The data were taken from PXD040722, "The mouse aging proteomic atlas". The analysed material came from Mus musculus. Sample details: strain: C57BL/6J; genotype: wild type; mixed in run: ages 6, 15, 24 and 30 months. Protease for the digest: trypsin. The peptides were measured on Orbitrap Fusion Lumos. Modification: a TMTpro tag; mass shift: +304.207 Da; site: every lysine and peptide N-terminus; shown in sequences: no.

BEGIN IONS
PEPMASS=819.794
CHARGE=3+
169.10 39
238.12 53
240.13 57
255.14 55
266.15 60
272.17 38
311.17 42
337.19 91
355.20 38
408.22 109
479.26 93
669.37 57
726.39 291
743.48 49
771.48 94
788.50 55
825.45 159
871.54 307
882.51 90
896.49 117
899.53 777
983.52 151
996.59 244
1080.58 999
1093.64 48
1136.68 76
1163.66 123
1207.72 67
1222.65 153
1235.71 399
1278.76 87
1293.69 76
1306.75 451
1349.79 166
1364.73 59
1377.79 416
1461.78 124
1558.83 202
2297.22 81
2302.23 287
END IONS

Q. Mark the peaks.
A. y2 = 272.17, y7 = 669.37, y8 = 726.39, y9 = 825.45, y10 = 896.49, y11 = 983.52, y12 = 1080.58, y14 = 1222.65, y15 = 1293.69, y16 = 1364.73, y17 = 1461.78, y18 = 1558.83, b5 = 771.48, b6 = 899.53, b7 = 996.59, b8 = 1093.64, b10 = 1235.71, b11 = 1306.75, b12 = 1377.79, y2-17 = 255.14, b6-17 = 882.51, a5 = 743.48, a6 = 871.54, a10 = 1207.72, a11 = 1278.76, a12 = 1349.79, int(AP) = 169.10, int(APA) = 240.13, int(PPA) = 266.15, int(APAA) = 311.17, int(PPAA) = 337.19, int(PSAV) = 355.20, int(PPAAA) = 408.22, int(PPAAAA) = 479.26

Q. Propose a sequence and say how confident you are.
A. RAPAAQPPAAAAPSAVGSPAAAPR
Probability: 99%

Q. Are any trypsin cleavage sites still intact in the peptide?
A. Missed cleavages: 1; C-terminal to R1.

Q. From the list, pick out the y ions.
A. y2, y7, y8, y9, y10, y11, y12, y14, y15, y16, y17 and y18.

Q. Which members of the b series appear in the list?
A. b5, b6, b7, b8, b10, b11 and b12.